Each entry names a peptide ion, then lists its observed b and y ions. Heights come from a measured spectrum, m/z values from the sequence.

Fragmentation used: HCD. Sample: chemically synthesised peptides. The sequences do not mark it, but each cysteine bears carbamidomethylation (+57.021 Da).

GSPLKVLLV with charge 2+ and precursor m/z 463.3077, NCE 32
{"mz": 118.086, "int": 4900} <y1>
{"mz": 145.061, "int": 2300} <b2>
{"mz": 231.170, "int": 2400} <y2>
{"mz": 355.198, "int": 400} <b4>
{"mz": 391.281, "int": 10000} <y7²⁺>
{"mz": 571.418, "int": 1700} <y5>
{"mz": 582.361, "int": 1400} <b6>
{"mz": 684.502, "int": 1400} <y6>
{"mz": 695.445, "int": 2500} <b7>
{"mz": 781.555, "int": 1300} <y7>
{"mz": 808.529, "int": 1100} <b8>

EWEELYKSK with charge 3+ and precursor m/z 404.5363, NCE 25
{"mz": 147.113, "int": 1035} <y1>
{"mz": 234.145, "int": 2759} <y2>
{"mz": 263.155, "int": 2069} <y4²⁺>
{"mz": 316.129, "int": 345} <b2>
{"mz": 319.697, "int": 4827} <y5²⁺>
{"mz": 362.240, "int": 3794} <y3>
{"mz": 384.219, "int": 4827} <y6²⁺>
{"mz": 448.740, "int": 10000} <y7²⁺>
{"mz": 525.303, "int": 6895} <y4>
{"mz": 541.779, "int": 1379} <y8²⁺>
{"mz": 638.387, "int": 3103} <y5>
{"mz": 767.430, "int": 690} <y6>

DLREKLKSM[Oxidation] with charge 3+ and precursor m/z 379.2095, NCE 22
{"mz": 166.053, "int": 2144} <y1>
{"mz": 229.118, "int": 953} <b2>
{"mz": 247.636, "int": 2381} <y4²⁺>
{"mz": 253.085, "int": 1906} <y2>
{"mz": 311.683, "int": 1190} <y5²⁺>
{"mz": 321.682, "int": 1667} <b5²⁺>
{"mz": 376.205, "int": 476} <y6²⁺>
{"mz": 378.224, "int": 2619} <b6²⁺>
{"mz": 381.180, "int": 5238} <y3>
{"mz": 385.219, "int": 1190} <b3>
{"mz": 442.272, "int": 2619} <b7²⁺>
{"mz": 454.255, "int": 8814} <y7²⁺>
{"mz": 485.788, "int": 2144} <b8²⁺>
{"mz": 494.264, "int": 10000} <y4>
{"mz": 510.797, "int": 1906} <y8²⁺>
{"mz": 514.262, "int": 3096} <b4>
{"mz": 622.359, "int": 476} <y5>
{"mz": 642.357, "int": 2858} <b5>
{"mz": 755.441, "int": 476} <b6>

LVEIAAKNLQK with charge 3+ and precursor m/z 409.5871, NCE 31
{"mz": 147.113, "int": 5898} <y1>
{"mz": 213.160, "int": 3601} <b2>
{"mz": 275.171, "int": 1200} <y2>
{"mz": 315.700, "int": 500} <y5²⁺>
{"mz": 342.202, "int": 1801} <b3>
{"mz": 351.219, "int": 1400} <y6²⁺>
{"mz": 386.737, "int": 6001} <y7²⁺>
{"mz": 388.255, "int": 1000} <y3>
{"mz": 443.279, "int": 5298} <y8²⁺>
{"mz": 455.286, "int": 400} <b4>
{"mz": 502.298, "int": 3301} <y4>
{"mz": 507.801, "int": 5898} <y9²⁺>
{"mz": 557.335, "int": 4299} <y10²⁺>
{"mz": 597.361, "int": 400} <b6>
{"mz": 630.393, "int": 2800} <y5>
{"mz": 701.430, "int": 5098} <y6>
{"mz": 772.468, "int": 10000} <y7>
{"mz": 839.499, "int": 400} <b8>
{"mz": 885.552, "int": 2700} <y8>
{"mz": 1014.594, "int": 500} <y9>